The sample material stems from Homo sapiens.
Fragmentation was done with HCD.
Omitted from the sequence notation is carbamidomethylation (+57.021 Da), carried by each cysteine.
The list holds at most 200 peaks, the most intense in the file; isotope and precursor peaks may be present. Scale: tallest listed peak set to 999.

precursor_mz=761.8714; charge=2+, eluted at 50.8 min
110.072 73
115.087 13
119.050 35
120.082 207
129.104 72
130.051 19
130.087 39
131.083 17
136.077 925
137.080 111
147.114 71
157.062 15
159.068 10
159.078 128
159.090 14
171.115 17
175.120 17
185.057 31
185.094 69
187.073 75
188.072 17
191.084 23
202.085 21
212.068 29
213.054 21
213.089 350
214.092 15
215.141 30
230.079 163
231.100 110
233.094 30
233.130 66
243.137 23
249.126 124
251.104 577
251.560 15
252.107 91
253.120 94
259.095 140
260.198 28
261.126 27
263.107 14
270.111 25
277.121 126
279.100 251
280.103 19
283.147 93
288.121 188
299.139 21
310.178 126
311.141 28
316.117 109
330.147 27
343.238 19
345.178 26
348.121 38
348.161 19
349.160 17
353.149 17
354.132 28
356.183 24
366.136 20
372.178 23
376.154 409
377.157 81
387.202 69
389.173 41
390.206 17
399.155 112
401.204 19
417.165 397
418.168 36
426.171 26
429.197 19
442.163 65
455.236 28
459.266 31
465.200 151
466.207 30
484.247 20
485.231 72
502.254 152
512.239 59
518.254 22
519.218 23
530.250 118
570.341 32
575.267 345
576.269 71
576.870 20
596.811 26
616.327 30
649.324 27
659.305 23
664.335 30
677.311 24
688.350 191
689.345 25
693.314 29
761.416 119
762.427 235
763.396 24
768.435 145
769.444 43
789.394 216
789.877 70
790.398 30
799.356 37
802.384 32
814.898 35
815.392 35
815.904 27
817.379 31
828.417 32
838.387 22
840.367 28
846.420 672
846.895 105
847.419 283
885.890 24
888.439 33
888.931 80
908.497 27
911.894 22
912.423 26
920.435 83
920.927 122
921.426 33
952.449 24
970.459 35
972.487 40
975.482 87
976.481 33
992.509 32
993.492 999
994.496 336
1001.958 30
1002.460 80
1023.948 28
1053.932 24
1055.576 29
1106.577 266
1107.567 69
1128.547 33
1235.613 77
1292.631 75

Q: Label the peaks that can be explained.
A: immonium F = 120.082, a2 = 131.083, b2 = 159.078, internal IG = 171.115, internal GE = 187.073, y2-H2O = 213.089, y2-H2O 13C = 214.092, internal TI = 215.141, y2 = 231.100, internal EI = 243.137, internal EE = 259.095, b3-H2O = 270.111, b3 = 288.121, internal GEE = 316.117, internal EEI = 372.178, y3 = 387.202, a4 = 389.173, internal EIF = 390.206, b4-H2O = 399.155, b4 = 417.165, b4 13C = 418.168, a5 = 502.254, b5-H2O = 512.239, b5 = 530.250, y5 = 575.267, y5 13C = 576.269, b6-H2O = 659.305, y6 = 688.350, y7 = 789.394, y7 13C = 790.398, b8-H2O = 817.379, y8-H2O = 828.417, y8 = 846.420, y8 13C = 847.419, y9-H2O = 975.482, y9-H2O 13C = 976.481, y9 = 993.492, y9 13C = 994.496, y10 = 1106.577, y11 = 1235.613, b12 = 1292.631

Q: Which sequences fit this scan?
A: TGEEIFGTIGMRPN[Deamidated]
Confidence: confident

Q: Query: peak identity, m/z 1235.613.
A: The ion y11 accounts for m/z 1235.613: the last 11 residues (EIFGTIGMRPN), charge 1+.